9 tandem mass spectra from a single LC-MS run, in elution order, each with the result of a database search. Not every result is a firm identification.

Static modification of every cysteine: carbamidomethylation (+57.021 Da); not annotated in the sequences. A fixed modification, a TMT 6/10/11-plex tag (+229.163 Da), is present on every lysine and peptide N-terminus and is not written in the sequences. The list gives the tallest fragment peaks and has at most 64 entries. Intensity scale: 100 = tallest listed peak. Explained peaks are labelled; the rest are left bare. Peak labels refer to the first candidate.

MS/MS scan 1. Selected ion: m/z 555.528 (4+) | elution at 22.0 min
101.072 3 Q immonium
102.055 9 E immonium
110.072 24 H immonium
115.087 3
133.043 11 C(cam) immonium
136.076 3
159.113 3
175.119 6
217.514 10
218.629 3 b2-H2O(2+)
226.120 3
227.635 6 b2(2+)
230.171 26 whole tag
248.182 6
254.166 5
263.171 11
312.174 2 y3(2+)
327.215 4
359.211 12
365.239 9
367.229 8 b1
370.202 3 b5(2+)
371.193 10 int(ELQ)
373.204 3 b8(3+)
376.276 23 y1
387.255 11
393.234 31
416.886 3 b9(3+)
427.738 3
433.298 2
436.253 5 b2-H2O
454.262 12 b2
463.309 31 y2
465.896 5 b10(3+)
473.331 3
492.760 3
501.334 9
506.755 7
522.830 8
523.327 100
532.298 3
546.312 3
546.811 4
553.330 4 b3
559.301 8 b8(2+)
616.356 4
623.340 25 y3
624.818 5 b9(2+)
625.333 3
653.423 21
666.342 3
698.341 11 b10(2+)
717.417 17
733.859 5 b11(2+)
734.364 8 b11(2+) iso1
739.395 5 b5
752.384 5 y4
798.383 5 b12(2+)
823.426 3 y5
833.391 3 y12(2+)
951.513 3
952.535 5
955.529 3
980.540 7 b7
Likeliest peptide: HSVGELQHMM(ox)AECSK via the M+1 peak
Probability: 80%
Also possible: HSVGELQHM(ox)MAECSK via the M+1 peak, probability 20%
From protein: Carnitine O-palmitoyltransferase 2, mitochondrial (Cpt2, P18886); Organism: Rattus norvegicus

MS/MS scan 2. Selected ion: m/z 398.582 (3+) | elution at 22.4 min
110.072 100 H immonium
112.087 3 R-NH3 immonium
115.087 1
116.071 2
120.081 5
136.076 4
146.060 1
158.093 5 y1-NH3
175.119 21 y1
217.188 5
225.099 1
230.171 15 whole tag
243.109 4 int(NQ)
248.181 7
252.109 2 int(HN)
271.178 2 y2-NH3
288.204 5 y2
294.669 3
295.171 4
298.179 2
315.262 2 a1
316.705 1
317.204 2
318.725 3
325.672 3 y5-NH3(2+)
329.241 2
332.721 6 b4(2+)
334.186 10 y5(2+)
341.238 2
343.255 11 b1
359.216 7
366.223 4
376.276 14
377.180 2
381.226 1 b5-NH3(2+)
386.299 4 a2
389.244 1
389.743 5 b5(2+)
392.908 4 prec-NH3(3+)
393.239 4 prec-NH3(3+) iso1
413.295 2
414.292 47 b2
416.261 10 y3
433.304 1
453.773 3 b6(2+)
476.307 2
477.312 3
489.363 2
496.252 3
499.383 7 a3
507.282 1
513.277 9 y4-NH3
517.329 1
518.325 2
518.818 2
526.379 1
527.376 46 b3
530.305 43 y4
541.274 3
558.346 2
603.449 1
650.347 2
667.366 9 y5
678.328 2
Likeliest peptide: LALHNQIR
Probability: 99%
Also possible: none found
Theoretical neutral mass: 1192.7243 Da; Share of listed intensity explained: 78%; Bond coverage: 7 of 7; From protein: Regulator of nonsense transcripts 1 (Upf1, A0A0U1RS25); Organism: Rattus norvegicus; Specificity: one end was not made by the enzyme

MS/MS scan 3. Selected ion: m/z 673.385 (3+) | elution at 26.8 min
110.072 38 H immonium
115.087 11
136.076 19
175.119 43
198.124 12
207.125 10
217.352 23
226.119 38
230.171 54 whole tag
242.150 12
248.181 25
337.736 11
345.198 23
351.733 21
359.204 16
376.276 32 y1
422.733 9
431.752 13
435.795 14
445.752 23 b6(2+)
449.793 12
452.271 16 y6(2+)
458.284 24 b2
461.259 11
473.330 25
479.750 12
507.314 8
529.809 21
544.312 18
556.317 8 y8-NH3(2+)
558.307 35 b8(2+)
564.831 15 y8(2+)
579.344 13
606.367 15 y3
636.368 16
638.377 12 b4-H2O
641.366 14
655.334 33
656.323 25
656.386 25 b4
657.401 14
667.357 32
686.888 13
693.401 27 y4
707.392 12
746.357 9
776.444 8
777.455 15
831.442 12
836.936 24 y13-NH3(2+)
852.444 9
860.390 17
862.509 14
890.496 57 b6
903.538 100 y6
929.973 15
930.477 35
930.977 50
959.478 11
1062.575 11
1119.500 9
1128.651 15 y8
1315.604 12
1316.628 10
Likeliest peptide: VEPTPHPQPLSTEK
Probability: 99%
Also possible: none found
Theoretical neutral mass: 2017.1250 Da; Share of listed intensity explained: 39%; Bond coverage: 7 of 13; Specificity: one end was not made by the enzyme

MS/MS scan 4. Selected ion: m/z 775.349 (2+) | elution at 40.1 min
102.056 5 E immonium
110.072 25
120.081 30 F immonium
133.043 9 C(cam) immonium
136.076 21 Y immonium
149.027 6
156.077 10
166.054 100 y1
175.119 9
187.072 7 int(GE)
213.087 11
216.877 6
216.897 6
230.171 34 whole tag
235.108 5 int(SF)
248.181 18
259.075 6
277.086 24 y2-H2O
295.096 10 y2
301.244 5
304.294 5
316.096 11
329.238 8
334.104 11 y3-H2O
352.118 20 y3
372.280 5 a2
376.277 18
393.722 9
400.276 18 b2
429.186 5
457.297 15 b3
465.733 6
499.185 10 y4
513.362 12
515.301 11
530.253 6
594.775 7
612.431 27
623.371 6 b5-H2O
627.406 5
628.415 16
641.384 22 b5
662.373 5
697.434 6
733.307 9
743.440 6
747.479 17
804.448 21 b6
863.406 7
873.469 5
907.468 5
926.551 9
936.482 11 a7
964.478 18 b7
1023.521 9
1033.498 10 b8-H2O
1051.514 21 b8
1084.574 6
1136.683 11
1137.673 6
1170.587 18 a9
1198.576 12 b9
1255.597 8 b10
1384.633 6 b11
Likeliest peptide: GLGPSYCSFGEM(ox)
Probability: 99%
Also possible: none found
Theoretical neutral mass: 1548.6792 Da; Share of listed intensity explained: 58%; Bond coverage: 9 of 11; From protein: Follitropin subunit beta (Fshb, P18427); Organism: Rattus norvegicus; Specificity: one end was not made by the enzyme

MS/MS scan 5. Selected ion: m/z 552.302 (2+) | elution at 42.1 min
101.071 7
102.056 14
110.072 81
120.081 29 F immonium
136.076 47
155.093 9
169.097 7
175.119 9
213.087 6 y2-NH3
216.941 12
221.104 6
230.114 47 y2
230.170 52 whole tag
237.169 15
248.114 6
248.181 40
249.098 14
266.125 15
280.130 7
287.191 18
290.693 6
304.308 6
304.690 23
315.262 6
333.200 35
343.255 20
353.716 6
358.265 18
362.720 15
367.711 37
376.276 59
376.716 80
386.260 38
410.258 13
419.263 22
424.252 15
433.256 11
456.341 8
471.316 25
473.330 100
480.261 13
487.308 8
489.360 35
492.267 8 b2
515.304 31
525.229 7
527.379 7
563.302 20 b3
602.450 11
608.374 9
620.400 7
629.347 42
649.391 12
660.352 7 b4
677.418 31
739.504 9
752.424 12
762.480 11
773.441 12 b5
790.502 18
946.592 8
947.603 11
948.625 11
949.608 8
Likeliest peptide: DFAPLTPN
Probability: 55%
Also possible: none found

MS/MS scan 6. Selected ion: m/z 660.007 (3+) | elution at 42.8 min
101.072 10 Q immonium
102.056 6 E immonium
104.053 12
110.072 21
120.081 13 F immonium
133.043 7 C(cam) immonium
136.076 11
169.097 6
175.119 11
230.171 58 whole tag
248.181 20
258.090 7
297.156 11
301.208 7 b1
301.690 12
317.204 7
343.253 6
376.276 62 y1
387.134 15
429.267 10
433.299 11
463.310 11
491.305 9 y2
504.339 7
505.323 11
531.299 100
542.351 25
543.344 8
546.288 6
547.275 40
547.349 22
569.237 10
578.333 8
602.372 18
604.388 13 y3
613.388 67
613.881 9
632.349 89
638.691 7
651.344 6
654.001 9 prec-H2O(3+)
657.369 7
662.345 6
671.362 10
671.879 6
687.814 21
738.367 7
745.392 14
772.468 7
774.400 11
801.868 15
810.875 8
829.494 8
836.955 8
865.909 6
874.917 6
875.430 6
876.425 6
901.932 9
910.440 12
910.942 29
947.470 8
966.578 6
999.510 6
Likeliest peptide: AELFTQSCADLDK + a sodium ion in place of a proton (+21.982 Da) (site open)
Probability: 40%
Also possible: none found

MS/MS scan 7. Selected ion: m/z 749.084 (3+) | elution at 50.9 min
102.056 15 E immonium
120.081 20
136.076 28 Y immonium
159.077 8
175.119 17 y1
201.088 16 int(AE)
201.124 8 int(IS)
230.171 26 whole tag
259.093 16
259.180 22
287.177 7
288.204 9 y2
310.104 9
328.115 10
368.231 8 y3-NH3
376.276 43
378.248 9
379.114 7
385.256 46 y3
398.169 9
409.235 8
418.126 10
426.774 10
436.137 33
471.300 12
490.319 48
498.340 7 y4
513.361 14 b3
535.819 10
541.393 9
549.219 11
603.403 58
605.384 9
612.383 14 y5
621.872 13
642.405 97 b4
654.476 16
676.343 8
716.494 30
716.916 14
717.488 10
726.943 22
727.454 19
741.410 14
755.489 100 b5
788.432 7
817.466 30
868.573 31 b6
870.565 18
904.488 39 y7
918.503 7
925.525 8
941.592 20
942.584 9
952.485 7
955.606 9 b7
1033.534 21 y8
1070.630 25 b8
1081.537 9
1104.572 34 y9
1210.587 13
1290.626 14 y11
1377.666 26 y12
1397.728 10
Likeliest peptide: GLIEIISN(deam)AAEYENIPIR
Probability: 99%
Also possible: none found
Theoretical neutral mass: 2244.2205 Da; Share of listed intensity explained: 48%; Bond coverage: 14 of 17; From protein: U5 small nuclear ribonucleoprotein 200 kDa helicase (Snrnp200, F1LNJ2); Organism: Rattus norvegicus

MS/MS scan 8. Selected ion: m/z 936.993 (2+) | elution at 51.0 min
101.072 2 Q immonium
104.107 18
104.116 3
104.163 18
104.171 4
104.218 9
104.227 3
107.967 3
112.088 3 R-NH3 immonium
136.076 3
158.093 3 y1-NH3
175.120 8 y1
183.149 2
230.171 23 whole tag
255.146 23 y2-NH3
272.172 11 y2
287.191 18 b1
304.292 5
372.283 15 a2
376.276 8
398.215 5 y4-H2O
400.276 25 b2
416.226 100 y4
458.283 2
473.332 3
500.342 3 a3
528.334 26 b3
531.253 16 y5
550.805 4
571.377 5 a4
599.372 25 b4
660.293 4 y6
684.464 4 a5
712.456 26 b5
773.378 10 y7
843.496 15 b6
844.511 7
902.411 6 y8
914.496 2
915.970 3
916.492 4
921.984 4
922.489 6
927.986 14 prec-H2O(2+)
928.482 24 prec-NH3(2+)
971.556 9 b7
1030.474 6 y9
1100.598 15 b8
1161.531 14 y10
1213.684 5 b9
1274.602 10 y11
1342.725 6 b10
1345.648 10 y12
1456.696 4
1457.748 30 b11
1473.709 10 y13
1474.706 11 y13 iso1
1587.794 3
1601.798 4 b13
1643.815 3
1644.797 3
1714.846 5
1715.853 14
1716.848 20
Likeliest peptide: GIQALMQELEDGSPR
Probability: 99%
Also possible: none found
Theoretical neutral mass: 1871.9614 Da; Share of listed intensity explained: 77%; Bond coverage: 13 of 14; From protein: Somatotropin (Gh1, P01244); Organism: Rattus norvegicus; Specificity: one end was not made by the enzyme

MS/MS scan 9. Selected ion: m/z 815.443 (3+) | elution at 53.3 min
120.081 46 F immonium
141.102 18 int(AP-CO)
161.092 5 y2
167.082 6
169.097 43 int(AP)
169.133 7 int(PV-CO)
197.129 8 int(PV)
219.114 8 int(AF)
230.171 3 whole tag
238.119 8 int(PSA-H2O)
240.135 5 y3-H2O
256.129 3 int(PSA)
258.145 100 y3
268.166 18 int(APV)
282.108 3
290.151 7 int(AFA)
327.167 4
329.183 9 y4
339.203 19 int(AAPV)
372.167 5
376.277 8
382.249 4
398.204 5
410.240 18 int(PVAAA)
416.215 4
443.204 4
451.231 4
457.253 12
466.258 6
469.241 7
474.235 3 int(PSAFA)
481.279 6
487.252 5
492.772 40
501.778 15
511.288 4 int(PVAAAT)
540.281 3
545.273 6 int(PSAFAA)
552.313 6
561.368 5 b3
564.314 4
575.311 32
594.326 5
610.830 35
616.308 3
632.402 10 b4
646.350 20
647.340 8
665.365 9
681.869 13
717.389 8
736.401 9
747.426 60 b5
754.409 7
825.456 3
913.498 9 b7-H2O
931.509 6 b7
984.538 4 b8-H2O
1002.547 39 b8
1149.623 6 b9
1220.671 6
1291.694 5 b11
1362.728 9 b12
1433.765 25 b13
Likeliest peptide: AFLADPSAFAAAAPVAAATTAAPAA
Probability: 99%
Also possible: none found
Theoretical neutral mass: 2443.2950 Da; Share of listed intensity explained: 63%; Bond coverage: 12 of 24; Specificity: one end was not made by the enzyme

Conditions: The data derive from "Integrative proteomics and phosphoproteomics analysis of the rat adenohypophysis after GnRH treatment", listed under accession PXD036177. Source organism: Rattus norvegicus. The study asks how gonadotropin-releasing hormone (GnRH) stimulation changes protein abundance and protein phosphorylation in the rat adenohypophysis, in relation to FSH synthesis and secretion. Male rats received a GnRH analog (gonadorelin) or served as negative controls, three pooled replicates per group. Samples were TMT-labelled, combined, fractionated by high-pH HPLC and analysed for the proteome and an IMAC-enriched phosphoproteome. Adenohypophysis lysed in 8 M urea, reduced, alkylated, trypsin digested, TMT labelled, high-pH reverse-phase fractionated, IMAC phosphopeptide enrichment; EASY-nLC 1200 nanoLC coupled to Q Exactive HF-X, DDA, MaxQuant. The sample: material: adenohypophysis; multiplexed conditions: negative control and GnRH (gonadorelin) treated. Protein digestion was performed with trypsin. Which fragmentation method? HCD.